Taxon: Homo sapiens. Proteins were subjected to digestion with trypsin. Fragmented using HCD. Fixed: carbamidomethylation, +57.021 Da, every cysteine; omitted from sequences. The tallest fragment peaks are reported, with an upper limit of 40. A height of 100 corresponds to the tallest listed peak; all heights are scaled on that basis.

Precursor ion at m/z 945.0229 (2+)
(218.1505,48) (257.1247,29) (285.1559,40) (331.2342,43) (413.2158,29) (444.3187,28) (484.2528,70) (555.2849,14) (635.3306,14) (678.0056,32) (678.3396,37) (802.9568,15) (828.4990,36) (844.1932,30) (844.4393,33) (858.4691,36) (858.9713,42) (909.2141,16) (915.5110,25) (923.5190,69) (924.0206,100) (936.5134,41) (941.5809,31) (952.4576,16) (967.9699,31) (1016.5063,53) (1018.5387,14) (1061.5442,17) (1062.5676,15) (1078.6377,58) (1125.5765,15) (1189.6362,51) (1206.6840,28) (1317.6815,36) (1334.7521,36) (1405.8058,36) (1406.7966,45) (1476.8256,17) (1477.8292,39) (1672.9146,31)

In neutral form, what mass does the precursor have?
Neutral mass = 2 × (m/z − 1.00728) = 1888.031 Da.

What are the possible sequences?
#1 [Carbamyl]-LQQAAQQHIQQQLLAK: almost certain

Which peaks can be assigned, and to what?
218.1505: y2; 331.2342: y3; 444.3187: y4; 828.4990: y7; 941.5809: y8; 1078.6377: y9; 1206.6840: y10; 1334.7521: y11; 1405.8058: y12; 1476.8256: y13; 802.9568: y14++; 285.1559: b2; 413.2158: b3; 484.2528: b4; 555.2849: b5; 1061.5442: b9; 1317.6815: b11; 858.4691: y15-NH3++; 936.5134: p-NH3++; 257.1247: int QQ; 858.9713: y15-NH3++ iso1

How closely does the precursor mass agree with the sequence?
Using the theoretical m/z of 945.0212, one obtains an error of +1.8 ppm.

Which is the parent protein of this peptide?
G patch domain-containing protein 8 (GPATCH8, Q9UKJ3), residues 1323 to 1338.